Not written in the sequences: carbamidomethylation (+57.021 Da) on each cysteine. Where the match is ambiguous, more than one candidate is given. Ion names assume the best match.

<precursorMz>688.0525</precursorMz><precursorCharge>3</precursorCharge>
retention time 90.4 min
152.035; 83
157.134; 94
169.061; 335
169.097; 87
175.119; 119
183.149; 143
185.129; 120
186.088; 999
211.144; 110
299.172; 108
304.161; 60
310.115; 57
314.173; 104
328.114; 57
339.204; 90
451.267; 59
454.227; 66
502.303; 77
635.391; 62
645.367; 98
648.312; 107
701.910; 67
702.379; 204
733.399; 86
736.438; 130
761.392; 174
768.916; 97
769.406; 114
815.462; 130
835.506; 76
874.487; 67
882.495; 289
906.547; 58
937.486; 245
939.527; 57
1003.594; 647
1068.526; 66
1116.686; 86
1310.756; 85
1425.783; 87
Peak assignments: b2 (186.088), y9 (1003.594), b2-NH3 (169.061), y16++ (882.495), internal LP-CO (183.149), y6 (736.438), internal AI (185.129), y1 (175.119), internal LP (211.144), b3 (299.172), internal PLQDGH (648.312), y14-NH3++ (768.916), internal AI-CO (157.134), internal QLP (339.204), y13 (1425.783), internal PA (169.097), y10 (1116.686), y12 (1310.756), y9++ (502.303), y7 (835.506), internal PLQD (454.227), y5 (635.391), y3 (451.267), y8 (906.547), internal DGH (310.115)
Sequence: GQLPLQDGHLPAVTAILYR
Estimated confidence: 99%
Theoretical neutral mass: 2061.1371 Da
Error: -0.7 ppm
Share of listed intensity explained: 72%
Protein: Uncharacterized protein (MXAN_4413, Q1D439)
Position in protein: 143-161
Taxon: Myxococcus xanthus
Observed mass: 2061.136 Da
Residues whose order the peaks leave open: G1-Q2, P4-Q6, G8-H9, A15-I16, L17-Y18

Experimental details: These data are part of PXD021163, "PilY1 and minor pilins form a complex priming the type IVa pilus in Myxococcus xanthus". Origin (species): Myxococcus xanthus DK 1622. Experimental condition: strain: DK1622 derivative. The digestion used trypsin. These spectra were measured on Q Exactive.